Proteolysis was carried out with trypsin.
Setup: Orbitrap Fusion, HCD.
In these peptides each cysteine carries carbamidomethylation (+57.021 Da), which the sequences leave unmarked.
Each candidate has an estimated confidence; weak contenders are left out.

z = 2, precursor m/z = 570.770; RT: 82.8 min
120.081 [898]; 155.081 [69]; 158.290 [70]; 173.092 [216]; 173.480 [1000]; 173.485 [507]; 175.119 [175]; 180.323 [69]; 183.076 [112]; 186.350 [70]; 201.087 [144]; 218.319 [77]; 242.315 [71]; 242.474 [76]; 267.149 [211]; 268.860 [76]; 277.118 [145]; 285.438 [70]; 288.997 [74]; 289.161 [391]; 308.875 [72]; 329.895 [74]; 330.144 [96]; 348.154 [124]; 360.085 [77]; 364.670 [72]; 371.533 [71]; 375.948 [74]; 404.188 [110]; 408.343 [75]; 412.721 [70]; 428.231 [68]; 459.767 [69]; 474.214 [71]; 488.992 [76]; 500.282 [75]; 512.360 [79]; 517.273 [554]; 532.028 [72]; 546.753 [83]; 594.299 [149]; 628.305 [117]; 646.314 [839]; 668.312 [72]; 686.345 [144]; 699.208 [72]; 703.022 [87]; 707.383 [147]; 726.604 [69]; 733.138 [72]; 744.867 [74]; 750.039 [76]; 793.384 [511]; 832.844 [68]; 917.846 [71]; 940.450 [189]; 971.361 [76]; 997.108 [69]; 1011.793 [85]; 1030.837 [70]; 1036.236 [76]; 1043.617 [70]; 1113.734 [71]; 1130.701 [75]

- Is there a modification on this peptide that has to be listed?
  No, nothing to report.

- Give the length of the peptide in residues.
  9 residues long.

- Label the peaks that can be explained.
  120.081 Imm-F | 646.314 y5 | 517.273 y4 | 793.384 y6 | 289.161 y2 | 173.092 a2 | 940.450 y7 | 175.119 y1 | 277.118 int(FE) | 201.087 b2 | 348.154 b3 | 628.305 y5-H2O | 183.076 b2-H2O | 404.188 y3 | 330.144 b3-H2O

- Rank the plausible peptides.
  #1 EAFFELDNR: 0.99

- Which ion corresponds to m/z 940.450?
  The peak at m/z 940.450 is y7: the last 7 residues (FFELDNR), charge 1+.

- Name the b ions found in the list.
  b2 and b3.

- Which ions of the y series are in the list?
  y1, y2, y3, y4, y5, y6 and y7.